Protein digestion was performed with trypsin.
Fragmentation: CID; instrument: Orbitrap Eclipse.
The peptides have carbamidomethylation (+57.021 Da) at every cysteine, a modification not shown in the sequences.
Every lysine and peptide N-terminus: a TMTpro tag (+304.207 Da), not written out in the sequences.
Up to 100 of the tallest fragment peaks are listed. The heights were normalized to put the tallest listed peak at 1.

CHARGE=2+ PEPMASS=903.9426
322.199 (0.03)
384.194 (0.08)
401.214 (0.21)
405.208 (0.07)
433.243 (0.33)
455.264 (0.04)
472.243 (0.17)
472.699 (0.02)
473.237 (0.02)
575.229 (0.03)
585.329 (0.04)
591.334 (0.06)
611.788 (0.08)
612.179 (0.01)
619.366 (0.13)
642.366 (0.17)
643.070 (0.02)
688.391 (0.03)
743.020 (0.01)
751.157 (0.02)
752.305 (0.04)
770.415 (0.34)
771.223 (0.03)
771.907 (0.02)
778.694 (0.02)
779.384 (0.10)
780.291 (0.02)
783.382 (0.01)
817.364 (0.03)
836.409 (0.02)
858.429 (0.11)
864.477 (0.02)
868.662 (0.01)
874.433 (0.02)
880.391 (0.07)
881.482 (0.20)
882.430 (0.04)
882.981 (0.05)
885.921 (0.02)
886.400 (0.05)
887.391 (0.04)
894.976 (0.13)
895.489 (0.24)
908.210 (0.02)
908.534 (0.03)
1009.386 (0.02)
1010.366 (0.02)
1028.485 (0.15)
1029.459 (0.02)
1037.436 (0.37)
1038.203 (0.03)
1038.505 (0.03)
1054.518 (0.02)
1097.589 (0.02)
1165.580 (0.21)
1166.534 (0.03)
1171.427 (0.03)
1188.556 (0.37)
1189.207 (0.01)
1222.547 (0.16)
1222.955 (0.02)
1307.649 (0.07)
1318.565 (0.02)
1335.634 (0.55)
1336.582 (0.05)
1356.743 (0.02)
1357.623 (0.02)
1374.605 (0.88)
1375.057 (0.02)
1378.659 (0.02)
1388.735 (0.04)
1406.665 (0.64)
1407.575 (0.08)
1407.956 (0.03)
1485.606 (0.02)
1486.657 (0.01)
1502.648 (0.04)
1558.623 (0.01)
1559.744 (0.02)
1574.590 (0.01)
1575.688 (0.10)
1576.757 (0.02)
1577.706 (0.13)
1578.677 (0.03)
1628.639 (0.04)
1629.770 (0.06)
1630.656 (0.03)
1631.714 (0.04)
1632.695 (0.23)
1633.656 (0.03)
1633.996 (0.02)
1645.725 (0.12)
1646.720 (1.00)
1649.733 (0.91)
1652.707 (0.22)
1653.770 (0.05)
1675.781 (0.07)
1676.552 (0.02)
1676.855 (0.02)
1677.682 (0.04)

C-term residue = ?
R, arginine.

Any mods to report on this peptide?
No, none.

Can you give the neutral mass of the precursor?
1805.871 Da, the result of (m/z minus 1.00728) times 2.

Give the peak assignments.
y3 (401.214), y4 (472.243), y5 (585.329), y6 (642.366), y7 (770.415), y9 (1028.485), y10 (1188.556), y11 (1374.605), b2 (619.366), b3 (779.384), b5 (1037.436), b7 (1222.547), b8 (1335.634), b9 (1406.665), y3-NH3 (384.194), y8-H2O (881.482), y8-NH3 (882.430), y11-NH3 (1357.623), b8-NH3 (1318.565), b10-NH3 (1486.657), a2 (591.334), a8 (1307.649), a9 (1378.659)

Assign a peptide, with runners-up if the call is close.
QWCEEQGIAPER (confident)

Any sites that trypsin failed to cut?
Missed cleavages: none.

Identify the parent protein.
N-acylneuraminate cytidylyltransferase (KY5_4997, A0A291QF02), residues 363 to 374.

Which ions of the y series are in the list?
y3, y4, y5, y6, y7, y9, y10 and y11.

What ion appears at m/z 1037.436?
The signal at m/z 1037.436 corresponds to b5, namely the first 5 residues (QWCEE), charge 1+.